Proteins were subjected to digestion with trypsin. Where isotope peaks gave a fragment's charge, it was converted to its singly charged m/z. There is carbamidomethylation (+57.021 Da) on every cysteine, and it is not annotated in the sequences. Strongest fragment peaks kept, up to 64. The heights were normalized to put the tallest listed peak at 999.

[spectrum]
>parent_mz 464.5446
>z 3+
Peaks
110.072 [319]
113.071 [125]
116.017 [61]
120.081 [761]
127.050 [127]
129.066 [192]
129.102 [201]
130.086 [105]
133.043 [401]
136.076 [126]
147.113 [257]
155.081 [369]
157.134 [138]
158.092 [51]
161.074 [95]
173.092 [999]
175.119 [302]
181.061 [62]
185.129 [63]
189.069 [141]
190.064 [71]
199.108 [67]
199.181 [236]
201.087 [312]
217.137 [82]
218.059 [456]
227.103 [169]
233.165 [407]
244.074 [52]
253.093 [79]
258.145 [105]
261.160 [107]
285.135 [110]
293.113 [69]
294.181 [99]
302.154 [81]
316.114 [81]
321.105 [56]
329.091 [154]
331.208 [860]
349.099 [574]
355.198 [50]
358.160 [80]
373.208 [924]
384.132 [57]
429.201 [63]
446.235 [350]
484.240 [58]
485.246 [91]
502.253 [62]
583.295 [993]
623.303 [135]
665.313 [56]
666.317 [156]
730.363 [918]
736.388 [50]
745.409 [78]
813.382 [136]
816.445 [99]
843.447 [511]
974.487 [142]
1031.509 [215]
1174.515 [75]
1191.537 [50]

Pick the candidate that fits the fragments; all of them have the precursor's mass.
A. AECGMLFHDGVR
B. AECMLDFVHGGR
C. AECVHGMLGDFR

Which one? A, AECGMLFHDGVR.

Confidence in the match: secure
Labelled peaks:
m/z 110.072: immonium H
m/z 120.081: immonium F
m/z 133.043: immonium C(cam)
m/z 158.092: y1-NH3
m/z 161.074: GM-CO internal
m/z 173.092: a2
m/z 175.119: y1
m/z 189.069: GM internal
m/z 190.064: CG-CO internal
m/z 201.087: b2
m/z 218.059: CG internal
m/z 233.165: LF-CO internal
m/z 253.093: HD internal
m/z 261.160: LF internal
m/z 285.135: FH internal
m/z 302.154: GML internal
m/z 331.208: y3
m/z 349.099: CGM internal
m/z 446.235: y4
m/z 583.295: y5
m/z 730.363: y6
m/z 843.447: y7
m/z 974.487: y8
m/z 1031.509: y9
m/z 1174.515: y10-NH3
m/z 1191.537: y10